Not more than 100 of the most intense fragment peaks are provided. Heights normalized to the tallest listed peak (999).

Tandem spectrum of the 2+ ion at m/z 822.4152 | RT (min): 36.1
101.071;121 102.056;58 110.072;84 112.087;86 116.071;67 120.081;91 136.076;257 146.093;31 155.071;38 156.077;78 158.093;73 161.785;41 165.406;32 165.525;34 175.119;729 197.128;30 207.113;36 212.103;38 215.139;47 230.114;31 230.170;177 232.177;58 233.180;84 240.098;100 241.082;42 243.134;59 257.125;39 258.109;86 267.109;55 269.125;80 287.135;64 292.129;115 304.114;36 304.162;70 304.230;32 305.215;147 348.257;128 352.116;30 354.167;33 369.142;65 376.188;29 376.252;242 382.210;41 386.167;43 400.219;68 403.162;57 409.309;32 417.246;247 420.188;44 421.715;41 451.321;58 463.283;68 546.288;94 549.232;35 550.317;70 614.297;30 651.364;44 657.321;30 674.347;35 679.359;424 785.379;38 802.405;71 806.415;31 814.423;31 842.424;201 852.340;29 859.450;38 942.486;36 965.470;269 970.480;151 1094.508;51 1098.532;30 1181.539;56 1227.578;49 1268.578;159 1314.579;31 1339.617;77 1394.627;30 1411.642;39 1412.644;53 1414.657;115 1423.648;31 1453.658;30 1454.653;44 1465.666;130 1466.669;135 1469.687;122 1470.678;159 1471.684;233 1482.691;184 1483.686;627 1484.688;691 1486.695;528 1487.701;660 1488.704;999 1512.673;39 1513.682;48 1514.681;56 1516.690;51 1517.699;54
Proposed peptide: [TMTpro]-ASSEYQQELER
Probability: 99%
Molecular formula: C63[13C]7H111N17[15N]2O26 | Monoisotopic mass: 1642.8123 Da | Mass error: +2.1 ppm | Share of listed intensity explained: 37% | Bonds covered: 10 of 10 | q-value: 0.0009 | Observed mass: 1642.816 Da | Cleavage: one end was not made by the enzyme | Residues the ladder does not order: none
What each peak is:
101.071,imm Q
102.056,imm E
112.087,imm R-NH3
136.076,imm Y
158.093,y1-NH3
175.119,y1
287.135,y2-NH3
304.114,internal-SSE
304.162,y2
305.215,cleaved tag
348.257,a1
376.252,b1
386.167,internal-QQE
400.219,y3-NH3
417.246,y3
420.188,internal-YQQ
463.283,b2
546.288,y4
549.232,internal-EYQQ
550.317,b3
651.364,a4
657.321,y5-NH3
674.347,y5
679.359,b4
785.379,y6-NH3
802.405,y6
814.423,a5
842.424,b5
942.486,a6
965.470,y7
970.480,b6
1094.508,y8
1098.532,b7
1181.539,y9
1227.578,b8
1268.578,y10

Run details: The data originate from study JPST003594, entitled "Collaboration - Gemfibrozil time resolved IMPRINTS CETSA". The sample was sourced from Homo sapiens. Conditions of this sample: strain: PC3; fraction: 17. The peptides result from digestion with trypsin. Spectra from Q Exactive, fragmentation method HCD.